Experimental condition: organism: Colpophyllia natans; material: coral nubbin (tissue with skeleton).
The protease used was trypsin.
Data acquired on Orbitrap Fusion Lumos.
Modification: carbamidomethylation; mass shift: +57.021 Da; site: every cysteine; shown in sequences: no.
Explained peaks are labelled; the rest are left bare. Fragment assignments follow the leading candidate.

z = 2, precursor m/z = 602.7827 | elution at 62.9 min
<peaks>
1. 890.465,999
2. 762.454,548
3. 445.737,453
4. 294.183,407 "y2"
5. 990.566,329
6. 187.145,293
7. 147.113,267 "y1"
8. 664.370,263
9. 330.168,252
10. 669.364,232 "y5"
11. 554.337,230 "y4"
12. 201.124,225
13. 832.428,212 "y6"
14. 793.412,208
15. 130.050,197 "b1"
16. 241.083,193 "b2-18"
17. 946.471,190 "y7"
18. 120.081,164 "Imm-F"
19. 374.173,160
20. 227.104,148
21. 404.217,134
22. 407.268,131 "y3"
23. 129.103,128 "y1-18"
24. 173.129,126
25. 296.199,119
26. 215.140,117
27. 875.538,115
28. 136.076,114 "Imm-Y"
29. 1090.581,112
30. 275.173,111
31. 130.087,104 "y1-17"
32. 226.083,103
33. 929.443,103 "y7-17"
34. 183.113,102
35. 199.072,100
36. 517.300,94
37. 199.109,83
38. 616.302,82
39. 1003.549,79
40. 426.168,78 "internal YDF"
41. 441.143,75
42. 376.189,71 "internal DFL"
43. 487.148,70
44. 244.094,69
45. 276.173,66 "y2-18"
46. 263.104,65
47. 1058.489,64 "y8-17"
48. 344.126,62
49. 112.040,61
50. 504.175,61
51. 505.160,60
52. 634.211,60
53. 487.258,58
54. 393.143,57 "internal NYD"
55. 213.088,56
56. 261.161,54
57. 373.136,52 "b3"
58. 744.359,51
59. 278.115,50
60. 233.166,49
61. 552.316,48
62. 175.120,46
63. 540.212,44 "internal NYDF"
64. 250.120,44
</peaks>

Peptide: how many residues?
9 residues.

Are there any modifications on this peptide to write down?
Yes. The peptide carries the following: acetylation on the N-terminus.

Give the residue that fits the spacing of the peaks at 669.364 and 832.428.
The residue mass of tyrosine (Y) is 163.063, which matches the gap of 163.064.

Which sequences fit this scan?
- [Acetyl]-SENYDFLFK [very high, 99%]

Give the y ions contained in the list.
y1, y2, y3, y4, y5, y6 and y7.

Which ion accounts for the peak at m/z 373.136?
The peak at m/z 373.136 comes from b3, that is, the first 3 residues (SEN), charge 1+.

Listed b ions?
b1 and b3.

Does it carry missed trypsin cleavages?
No site was missed.